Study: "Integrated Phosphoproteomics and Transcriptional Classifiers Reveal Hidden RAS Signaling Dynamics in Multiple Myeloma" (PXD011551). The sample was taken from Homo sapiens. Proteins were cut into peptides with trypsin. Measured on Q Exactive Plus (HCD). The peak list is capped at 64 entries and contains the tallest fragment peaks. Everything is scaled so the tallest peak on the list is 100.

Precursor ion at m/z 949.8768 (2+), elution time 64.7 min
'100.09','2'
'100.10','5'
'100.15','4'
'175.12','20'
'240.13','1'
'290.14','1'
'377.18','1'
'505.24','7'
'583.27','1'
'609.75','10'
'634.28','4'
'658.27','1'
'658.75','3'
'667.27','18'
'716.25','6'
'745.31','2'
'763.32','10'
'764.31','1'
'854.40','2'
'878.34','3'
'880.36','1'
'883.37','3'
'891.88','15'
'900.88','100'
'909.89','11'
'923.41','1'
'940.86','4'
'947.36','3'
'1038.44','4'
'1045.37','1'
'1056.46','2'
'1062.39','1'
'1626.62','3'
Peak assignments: y1 at 175.12; y2 at 290.14; y3 at 377.18; y5 at 505.24; y6 at 634.28; y7 at 763.32; y8 at 878.34; y12++ at 716.25; b2 at 240.13; b5 at 583.27; b7 at 854.40; y7-H2O at 745.31; y9-H3PO4 at 947.36; y10-H3PO4 at 1062.39; y11-H3PO4++ at 609.75; y12-H3PO4++ at 667.27; b8-H3PO4 at 923.41; b9-H3PO4 at 1038.44; p-H3PO4++ at 900.88; p-H2O++ at 940.86
Sequences that fit:
1) [Gln->pyro-Glu]-QKIDDRDS[Phospho]DEEGASDR - confident, 99%
Mods: cyclisation to pyroglutamate on the N-terminus and phosphorylation on S8 | Explained intensity: 79% | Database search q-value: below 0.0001 | Protein match: ATP-dependent RNA helicase DDX54 (DDX54, Q8TDD1) | Organism: Homo sapiens | Precursor neutral mass: 1897.739 Da | Order not shown by the fragments: Q1-K2, I3-D4, R6-D7, G12-A13